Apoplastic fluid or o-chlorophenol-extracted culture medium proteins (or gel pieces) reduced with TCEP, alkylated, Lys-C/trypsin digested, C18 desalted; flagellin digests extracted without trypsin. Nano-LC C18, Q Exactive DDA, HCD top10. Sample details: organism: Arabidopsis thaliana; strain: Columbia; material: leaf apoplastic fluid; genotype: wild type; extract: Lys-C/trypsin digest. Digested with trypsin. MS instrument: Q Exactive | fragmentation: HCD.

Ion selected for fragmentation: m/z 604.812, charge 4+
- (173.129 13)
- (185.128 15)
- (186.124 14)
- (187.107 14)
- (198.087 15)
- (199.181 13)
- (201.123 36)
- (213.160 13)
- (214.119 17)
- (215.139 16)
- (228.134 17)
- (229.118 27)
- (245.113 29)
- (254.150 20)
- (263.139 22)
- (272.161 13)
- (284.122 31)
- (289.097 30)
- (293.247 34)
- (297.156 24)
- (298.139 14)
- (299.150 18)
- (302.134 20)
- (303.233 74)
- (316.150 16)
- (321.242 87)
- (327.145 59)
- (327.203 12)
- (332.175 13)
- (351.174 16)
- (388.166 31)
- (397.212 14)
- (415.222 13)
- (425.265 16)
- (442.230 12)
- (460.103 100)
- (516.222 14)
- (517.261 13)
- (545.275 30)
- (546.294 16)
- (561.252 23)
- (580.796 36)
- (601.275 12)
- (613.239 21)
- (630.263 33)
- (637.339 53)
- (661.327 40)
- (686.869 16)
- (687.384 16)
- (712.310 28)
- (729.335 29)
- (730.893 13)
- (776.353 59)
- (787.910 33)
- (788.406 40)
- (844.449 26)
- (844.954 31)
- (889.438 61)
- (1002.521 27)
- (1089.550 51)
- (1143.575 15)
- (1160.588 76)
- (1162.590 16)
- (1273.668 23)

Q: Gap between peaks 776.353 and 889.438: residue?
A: Between the peaks lies a gap of 113.085, matching leucine or isoleucine (L/I), for which the residue mass is 113.084.

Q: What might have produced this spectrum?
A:
1) GAC[+57.0215]VQNVLDSVIASLLDDENRK: firm

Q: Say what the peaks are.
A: 173.13 internal SL-CO, 185.13 internal IA, 186.12 internal NV-CO, 187.11 internal SV, 201.12 internal SL, 213.16 internal VL, 214.12 internal NV, 228.13 internal VQ, 229.12 internal LD, 254.15 internal IAS-H2O, 272.16 internal IAS, 284.12 internal DSV-H2O, 289.10 b3, 297.16 y7+++, 298.14 internal LDS-H2O, 302.13 internal DSV, 316.15 internal LDS, 327.20 internal NVL, 388.17 b4, 442.23 internal NVLD, 516.22 b5, 545.28 y9++, 546.29 y4, 580.80 y10++, 613.24 b6-NH3, 630.26 b6, 637.34 y11++, 661.33 y5, 686.87 y12++, 712.31 b7-NH3, 729.34 b7, 776.35 y6, 787.91 y14++, 788.41 y14++ M+1, 844.45 y15++, 844.95 y15++ M+1, 889.44 y7, 1002.52 y8, 1089.55 y9, 1143.58 y10-NH3, 1160.59 y10, 1273.67 y11

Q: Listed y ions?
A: y4, y5, y6, y7, y8, y9, y10, y11, y12, y14 and y15.